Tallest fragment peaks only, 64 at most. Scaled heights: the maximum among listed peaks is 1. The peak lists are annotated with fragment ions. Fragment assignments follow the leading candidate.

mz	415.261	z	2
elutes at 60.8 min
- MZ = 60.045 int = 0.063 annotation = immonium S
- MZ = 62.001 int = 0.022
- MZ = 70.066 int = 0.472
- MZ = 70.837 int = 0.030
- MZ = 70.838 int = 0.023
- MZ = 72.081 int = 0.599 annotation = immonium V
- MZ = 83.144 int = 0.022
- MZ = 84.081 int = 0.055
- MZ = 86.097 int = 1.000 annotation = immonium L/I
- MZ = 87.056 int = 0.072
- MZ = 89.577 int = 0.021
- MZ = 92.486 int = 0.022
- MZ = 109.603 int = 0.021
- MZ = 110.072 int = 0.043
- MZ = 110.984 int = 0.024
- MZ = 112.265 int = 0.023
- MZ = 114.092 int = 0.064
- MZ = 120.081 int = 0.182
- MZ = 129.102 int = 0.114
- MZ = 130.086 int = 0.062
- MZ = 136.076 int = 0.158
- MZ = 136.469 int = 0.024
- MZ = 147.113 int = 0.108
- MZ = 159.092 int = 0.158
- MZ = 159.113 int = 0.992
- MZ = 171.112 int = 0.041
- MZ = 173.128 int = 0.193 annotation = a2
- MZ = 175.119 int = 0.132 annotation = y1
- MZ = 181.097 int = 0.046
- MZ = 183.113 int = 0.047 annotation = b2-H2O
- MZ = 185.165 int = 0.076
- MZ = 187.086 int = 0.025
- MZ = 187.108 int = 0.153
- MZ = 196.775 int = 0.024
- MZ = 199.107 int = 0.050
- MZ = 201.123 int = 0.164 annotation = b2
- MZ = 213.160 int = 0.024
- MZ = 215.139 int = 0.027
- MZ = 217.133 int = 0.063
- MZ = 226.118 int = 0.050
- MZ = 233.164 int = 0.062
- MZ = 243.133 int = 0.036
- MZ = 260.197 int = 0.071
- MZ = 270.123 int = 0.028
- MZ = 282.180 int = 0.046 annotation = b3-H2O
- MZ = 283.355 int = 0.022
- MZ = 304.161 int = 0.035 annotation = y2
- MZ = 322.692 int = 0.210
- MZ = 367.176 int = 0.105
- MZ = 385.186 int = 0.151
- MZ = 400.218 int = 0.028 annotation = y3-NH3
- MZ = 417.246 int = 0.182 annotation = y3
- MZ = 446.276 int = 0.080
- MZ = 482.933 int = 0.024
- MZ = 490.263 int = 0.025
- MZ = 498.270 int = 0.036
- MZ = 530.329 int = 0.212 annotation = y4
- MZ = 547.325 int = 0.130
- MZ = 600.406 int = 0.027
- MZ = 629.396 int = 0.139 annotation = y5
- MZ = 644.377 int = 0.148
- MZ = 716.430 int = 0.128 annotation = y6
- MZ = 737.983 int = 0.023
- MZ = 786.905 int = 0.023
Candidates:
#1 LSVLLER (95%)
Modified residues: none
Share of listed intensity explained: 40%

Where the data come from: organism=Dicentrarchus labrax. Sample details: material: liver; time: 85 days of feeding. Enzyme used for proteolysis: trypsin. Acquired on Q Exactive.